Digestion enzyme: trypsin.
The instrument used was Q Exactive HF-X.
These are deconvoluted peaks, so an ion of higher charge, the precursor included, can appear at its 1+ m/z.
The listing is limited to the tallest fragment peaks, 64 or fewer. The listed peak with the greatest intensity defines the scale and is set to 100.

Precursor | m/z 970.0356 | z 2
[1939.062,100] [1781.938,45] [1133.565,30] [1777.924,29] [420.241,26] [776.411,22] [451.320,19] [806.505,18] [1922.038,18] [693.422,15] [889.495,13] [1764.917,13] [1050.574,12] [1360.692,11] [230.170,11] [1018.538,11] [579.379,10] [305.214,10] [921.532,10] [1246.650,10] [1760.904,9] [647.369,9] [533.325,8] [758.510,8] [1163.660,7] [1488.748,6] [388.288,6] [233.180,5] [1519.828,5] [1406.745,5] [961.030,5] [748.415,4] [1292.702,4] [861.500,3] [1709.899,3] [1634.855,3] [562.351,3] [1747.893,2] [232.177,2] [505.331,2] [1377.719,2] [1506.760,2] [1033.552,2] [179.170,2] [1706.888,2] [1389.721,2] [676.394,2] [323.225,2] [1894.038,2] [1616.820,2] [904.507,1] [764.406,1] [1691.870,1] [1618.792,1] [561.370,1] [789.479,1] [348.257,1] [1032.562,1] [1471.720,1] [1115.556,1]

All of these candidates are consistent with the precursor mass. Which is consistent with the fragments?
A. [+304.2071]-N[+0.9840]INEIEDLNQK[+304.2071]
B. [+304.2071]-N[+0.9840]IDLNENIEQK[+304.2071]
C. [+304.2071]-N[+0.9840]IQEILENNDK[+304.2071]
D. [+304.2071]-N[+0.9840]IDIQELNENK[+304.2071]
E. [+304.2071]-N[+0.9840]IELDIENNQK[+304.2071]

[+304.2071]-N[+0.9840]INEIEDLNQK[+304.2071], candidate A. b and y ions matched in the spectrum: 20 for A, 8 for B, 6 for C, 10 for D and 10 for E.

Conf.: very high
Fragment matches: 451.32 y1; 579.38 y2; 693.42 y3; 806.51 y4; 921.53 y5; 1050.57 y6; 1163.66 y7; 1292.70 y8; 1406.75 y9; 1519.83 y10; 420.24 b1; 533.33 b2; 647.37 b3; 776.41 b4; 889.50 b5; 1018.54 b6; 1133.57 b7; 1246.65 b8; 1360.69 b9; 1488.75 b10; 561.37 y2-H2O; 562.35 y2-NH3; 676.39 y3-NH3; 789.48 y4-NH3; 904.51 y5-NH3; 1032.56 y6-H2O; 1033.55 y6-NH3; 1389.72 y9-NH3; 1115.56 b7-H2O; 1471.72 b10-NH3; 505.33 a2; 748.42 a4; 861.50 a5; 961.03 parent-H2O 2+; 1939.06 parent; 305.21 tag ion